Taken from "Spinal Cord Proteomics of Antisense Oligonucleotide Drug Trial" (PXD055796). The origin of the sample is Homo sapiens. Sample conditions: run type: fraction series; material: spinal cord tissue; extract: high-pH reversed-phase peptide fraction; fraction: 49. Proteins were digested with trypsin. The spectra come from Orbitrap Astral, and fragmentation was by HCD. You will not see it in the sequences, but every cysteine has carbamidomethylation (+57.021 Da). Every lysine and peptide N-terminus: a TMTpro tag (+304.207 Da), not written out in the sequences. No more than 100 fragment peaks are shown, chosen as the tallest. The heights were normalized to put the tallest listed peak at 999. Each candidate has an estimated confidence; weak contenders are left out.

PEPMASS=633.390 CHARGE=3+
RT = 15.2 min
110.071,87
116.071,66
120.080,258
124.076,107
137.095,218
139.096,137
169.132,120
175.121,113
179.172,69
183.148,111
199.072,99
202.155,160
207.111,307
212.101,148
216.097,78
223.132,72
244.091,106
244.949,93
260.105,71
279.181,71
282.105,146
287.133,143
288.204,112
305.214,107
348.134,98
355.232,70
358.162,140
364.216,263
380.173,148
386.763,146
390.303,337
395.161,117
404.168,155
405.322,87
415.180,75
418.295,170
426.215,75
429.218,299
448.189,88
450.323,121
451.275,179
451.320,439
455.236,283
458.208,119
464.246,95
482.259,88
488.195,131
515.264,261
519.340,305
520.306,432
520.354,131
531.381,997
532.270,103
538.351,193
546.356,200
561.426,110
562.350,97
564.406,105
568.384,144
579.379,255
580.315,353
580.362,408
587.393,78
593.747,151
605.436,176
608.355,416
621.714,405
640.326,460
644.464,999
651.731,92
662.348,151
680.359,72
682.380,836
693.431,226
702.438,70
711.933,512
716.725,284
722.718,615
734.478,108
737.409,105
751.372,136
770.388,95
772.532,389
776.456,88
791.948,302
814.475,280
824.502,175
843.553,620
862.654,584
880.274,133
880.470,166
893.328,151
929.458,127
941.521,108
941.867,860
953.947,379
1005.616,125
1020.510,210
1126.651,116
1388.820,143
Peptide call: LLLQAIQSFEK 99%
Calculated monoisotopic mass: 1897.1534 Da; Explained intensity: 26%; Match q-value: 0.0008; Species: Homo sapiens; Measured neutral mass: 1897.148 Da
Ion assignments:
120.080: immonium F
305.214: cleaved tag
355.232: int(LLQ)
364.216: y(3) 2+
390.303: a(1)
418.295: b(1)
451.320: y(1)
531.381: b(2)
562.350: y(2)-H2O
580.362: y(2)
644.464: b(3)
772.532: b(4)
814.475: y(4)
843.553: b(5)
1126.651: y(7)